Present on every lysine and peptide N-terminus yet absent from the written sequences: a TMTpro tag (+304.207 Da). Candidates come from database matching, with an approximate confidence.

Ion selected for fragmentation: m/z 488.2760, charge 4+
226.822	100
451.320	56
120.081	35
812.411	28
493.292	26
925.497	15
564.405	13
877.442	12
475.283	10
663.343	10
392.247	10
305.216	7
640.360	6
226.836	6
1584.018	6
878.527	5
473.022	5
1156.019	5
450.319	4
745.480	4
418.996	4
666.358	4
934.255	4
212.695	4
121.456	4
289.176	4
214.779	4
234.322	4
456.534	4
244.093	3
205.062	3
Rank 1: STFGDLFADQLK [0.99]
Error: -0.3 ppm
Intensity explained: 53%
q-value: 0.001
Neutral mass: 1949.075 Da
Residues whose order the peaks leave open: G4-D5, A8-Q10
Peak annotations: y1 +K = 451.320; y2 +L = 564.405; y5 +ADQ = 878.527; b1 +S = 392.247; b2 +T = 493.292; b3 +F = 640.360; b5 +GD = 812.411; b6 +L = 925.497; b2-H2O = 475.283; internal DQ = 244.093; immonium F = 120.081; intact tag = 305.216

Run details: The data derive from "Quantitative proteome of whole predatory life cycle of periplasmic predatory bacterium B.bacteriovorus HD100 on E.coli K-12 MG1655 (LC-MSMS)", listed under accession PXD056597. Derived from Bdellovibrio bacteriovorus HD100. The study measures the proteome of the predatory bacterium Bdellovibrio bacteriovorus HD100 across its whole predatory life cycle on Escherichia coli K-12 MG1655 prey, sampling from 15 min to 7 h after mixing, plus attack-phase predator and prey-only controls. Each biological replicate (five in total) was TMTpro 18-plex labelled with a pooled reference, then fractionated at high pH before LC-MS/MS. Conditions of this sample: strain: HD100 and K-12 MG1655; material: cell pellet; genotype: wild type; medium: Ca/HEPES buffer. Proteins were cut into peptides with trypsin. Recorded on Orbitrap Fusion Lumos.